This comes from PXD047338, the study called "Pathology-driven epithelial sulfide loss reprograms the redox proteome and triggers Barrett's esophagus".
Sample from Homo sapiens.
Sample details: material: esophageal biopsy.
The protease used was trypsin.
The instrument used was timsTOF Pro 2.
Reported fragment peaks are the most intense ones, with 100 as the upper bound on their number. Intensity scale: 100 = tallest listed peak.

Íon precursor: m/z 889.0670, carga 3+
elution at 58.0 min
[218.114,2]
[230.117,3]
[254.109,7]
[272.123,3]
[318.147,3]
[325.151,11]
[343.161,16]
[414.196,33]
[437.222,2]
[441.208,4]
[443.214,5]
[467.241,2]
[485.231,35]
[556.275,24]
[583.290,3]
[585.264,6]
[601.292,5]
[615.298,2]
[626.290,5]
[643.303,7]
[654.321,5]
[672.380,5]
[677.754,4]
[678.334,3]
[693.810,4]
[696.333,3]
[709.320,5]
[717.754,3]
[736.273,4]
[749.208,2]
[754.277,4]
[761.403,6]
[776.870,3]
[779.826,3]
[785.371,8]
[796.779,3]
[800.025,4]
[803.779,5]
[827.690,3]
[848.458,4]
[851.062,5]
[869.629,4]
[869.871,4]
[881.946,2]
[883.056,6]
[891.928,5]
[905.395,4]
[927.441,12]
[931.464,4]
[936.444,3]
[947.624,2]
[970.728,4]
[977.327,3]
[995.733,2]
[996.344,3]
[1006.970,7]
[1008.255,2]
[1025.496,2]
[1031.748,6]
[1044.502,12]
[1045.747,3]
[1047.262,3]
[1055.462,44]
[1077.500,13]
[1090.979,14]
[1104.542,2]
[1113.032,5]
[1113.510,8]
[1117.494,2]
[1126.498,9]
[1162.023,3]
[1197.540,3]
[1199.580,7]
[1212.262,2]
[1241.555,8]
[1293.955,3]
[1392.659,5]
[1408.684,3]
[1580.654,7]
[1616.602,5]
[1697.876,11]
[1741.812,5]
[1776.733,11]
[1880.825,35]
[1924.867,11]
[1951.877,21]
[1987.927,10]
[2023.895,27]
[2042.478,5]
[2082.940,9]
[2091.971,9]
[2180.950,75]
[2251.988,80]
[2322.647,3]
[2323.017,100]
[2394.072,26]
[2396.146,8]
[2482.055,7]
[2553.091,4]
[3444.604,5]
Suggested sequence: no reliable match